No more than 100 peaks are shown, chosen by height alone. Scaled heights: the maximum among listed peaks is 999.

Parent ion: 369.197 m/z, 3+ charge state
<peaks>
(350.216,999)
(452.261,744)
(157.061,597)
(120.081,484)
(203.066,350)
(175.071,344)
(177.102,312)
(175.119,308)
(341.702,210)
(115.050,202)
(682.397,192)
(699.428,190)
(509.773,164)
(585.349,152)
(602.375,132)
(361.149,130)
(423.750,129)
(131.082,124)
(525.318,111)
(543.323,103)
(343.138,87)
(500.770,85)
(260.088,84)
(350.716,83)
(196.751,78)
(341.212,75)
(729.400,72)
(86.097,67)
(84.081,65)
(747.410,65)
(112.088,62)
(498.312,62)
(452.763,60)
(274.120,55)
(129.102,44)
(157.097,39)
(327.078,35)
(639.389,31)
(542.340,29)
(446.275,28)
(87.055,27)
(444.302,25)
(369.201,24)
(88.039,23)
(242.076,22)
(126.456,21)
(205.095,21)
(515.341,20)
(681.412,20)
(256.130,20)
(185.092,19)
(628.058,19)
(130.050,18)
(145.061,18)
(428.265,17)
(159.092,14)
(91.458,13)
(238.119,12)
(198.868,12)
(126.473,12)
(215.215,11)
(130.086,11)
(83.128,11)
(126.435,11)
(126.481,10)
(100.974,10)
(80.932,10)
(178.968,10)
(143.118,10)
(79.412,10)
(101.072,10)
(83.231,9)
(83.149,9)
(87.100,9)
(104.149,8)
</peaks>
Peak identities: 86.097 Imm-L/I; 87.100 Imm-L/I iso1; 88.039 Imm-D; 112.088 Imm-R-17; 120.081 Imm-F; 157.097 int. PS-28; 175.071 a(2); 175.119 y(1); 177.102 int. GF-28; 185.092 int. PS; 203.066 b(2); 205.095 int. GF; 238.119 int. PSA-18; 242.076 b(3)-18; 256.130 int. PSA; 260.088 b(3); 341.212 y(6)-18(2+); 341.702 y(6)-17(2+); 350.216 y(6)(2+); 350.716 y(6)(2+) iso1; 423.750 y(7)(2+); 444.302 y(3); 452.261 y(8)(2+); 452.763 y(8)(2+) iso1; 498.312 y(4)-17; 500.770 y(9)-18(2+); 509.773 y(9)(2+); 515.341 y(4); 525.318 int. PSALR; 585.349 y(5)-17; 602.375 y(5); 681.412 y(6)-18; 682.397 y(6)-17; 699.428 y(6)
ID: SDGFPSALRR
Confidence: 99%
Alternatives: none
Modified residues: none
Calculated monoisotopic mass: 1104.5676 Da
Explained intensity: 73%
Backbone bonds with an ion: 8 of 9
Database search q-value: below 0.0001
From protein: Mitochondrial DNA replication protein YHM2 (SMACR_02400, A0A8S8ZH28)
Organism: Sordaria macrospora
Precursor neutral mass: 1104.569 Da

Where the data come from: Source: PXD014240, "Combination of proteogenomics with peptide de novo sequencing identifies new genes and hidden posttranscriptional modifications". The biological source of the sample is Sordaria macrospora. Digestion enzyme: trypsin.